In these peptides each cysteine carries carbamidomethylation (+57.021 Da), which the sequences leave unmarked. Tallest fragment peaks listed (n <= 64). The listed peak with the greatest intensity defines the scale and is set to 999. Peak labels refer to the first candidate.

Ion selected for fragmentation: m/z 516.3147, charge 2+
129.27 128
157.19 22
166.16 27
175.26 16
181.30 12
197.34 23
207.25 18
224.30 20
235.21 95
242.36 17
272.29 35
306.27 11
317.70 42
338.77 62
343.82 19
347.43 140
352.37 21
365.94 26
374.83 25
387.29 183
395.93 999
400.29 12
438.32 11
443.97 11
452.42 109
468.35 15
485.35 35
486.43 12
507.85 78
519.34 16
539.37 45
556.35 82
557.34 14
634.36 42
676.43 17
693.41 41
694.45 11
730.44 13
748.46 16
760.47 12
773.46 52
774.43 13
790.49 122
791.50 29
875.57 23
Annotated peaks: 272.29 -> y2 | 485.35 -> y4 | 556.35 -> y5 | 693.41 -> y6 | 347.43 -> y6 2+ | 790.49 -> y7 | 395.93 -> y7 2+ | 452.42 -> y8 2+ | 760.47 -> b7 | 157.19 -> y1-H2O | 539.37 -> y5-NH3 | 773.46 -> y7-NH3 | 486.43 -> y4 iso1 | 557.34 -> y5 iso1 | 694.45 -> y6 iso1 | 774.43 -> y7-NH3 iso1 | 791.50 -> y7 iso1
Putative peptide: KLPHAGRPR, 0.99
Mods: none | Elemental formula: C45H78N18O10 | Matched intensity: 64% | Bonds covered: 6 of 8

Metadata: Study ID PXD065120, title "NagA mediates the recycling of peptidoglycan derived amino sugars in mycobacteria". The material is from Mycolicibacterium smegmatis. Sample conditions: material: whole cells; medium: Middlebrook 7H9; time: mid-exponential phase (OD600 0.8); genotype: wild type. Protease: trypsin. Data were collected on Orbitrap Fusion. MS2 resolution: low (0.5 m/z tolerance).